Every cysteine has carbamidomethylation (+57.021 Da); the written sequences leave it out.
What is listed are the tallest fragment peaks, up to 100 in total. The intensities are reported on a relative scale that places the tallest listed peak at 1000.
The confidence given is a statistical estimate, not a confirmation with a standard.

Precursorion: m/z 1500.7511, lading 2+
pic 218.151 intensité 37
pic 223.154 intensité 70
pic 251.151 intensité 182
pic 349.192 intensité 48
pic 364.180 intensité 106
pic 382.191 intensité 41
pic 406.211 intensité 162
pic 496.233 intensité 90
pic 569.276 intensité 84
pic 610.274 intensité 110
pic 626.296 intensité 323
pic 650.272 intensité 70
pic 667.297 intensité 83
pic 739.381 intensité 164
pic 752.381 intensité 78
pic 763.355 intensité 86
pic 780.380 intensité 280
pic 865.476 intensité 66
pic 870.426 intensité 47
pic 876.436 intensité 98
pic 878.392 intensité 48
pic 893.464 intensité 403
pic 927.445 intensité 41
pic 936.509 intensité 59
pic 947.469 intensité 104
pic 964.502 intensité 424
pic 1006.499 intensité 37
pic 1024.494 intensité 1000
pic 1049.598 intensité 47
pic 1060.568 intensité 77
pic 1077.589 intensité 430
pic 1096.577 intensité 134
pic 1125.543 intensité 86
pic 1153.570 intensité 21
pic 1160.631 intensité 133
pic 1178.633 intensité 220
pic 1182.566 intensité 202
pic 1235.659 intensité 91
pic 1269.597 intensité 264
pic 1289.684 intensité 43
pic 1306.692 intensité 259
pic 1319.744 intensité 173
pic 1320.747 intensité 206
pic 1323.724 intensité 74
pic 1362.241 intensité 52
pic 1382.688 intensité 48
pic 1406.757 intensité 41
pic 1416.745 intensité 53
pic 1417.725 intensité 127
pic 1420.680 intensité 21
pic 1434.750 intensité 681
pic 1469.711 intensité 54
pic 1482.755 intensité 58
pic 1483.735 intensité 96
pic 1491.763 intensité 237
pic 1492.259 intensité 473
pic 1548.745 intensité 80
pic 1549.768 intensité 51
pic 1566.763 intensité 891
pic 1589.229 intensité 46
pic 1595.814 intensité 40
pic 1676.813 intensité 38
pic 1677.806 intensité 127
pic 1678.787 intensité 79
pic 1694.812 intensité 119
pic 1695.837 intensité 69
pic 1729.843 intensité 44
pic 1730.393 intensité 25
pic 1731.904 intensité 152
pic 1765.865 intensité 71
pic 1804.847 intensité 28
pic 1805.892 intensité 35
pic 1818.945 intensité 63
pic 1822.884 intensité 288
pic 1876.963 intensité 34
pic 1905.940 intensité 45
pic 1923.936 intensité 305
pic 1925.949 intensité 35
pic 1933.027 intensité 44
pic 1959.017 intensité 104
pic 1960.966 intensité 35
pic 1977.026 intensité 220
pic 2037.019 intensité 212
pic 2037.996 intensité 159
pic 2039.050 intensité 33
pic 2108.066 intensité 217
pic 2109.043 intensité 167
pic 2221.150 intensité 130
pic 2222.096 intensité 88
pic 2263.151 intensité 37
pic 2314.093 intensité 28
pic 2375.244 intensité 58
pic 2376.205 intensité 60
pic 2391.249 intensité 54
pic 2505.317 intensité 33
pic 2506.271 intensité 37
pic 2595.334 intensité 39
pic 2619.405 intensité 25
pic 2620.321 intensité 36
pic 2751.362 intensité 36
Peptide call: HLMNNGLLALTGAQPSLSGTPGMLGYGMAK (prob. 0.90)
PTMs: none; Monoisotopic mass: 2999.5031 Da; Error: -5.1 ppm; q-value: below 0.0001; Protein: Dihydropteridine reductase (NEMVEDRAFT_v1g242045, A7S0R5); Observed mass: 2999.488 Da
Identified fragments:
218.15	y2
223.15	a2
251.15	b2
349.19	y3
364.18	b3-H2O
382.19	b3
406.21	y4
496.23	b4
569.28	y5
610.27	b5
626.30	y6
650.27	b6-NH3
667.30	b6
739.38	y7
763.36	b7-NH3
780.38	b7
865.48	a8
870.43	y8
876.44	b8-NH3
893.46	b8
927.45	y9
936.51	a9
947.47	b9-NH3
964.50	b9
1024.49	y10
1049.60	a10
1060.57	b10-NH3
1077.59	b10
1125.54	y11
1160.63	b11-H2O
1178.63	b11
1182.57	y12
1235.66	b12
1269.60	y13
1289.68	b13-NH3
1306.69	b13
1382.69	y14
1406.76	a14
1416.75	b14-H2O
1417.73	b14-NH3
1434.75	b14
1469.71	y15
1491.76	precursor-H2O++
1492.26	precursor-NH3++
1548.75	y16-H2O
1566.76	y16
1676.81	y17-H2O
1677.81	y17-NH3
1694.81	y17
1731.90	b17
1765.87	y18
1818.95	b18
1822.88	y19
1905.94	y20-H2O
1923.94	y20
1959.02	b20-H2O
1977.03	b20
2037.02	y21
2108.07	y22
2221.15	y23
2375.24	b24
2391.25	y25
2505.32	y26
2595.33	b26

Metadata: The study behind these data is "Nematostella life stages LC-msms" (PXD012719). Sample source (organism): Nematostella vectensis. Enzyme: trypsin. Tandem mass spectra were obtained on Q Exactive by means of HCD fragmentation.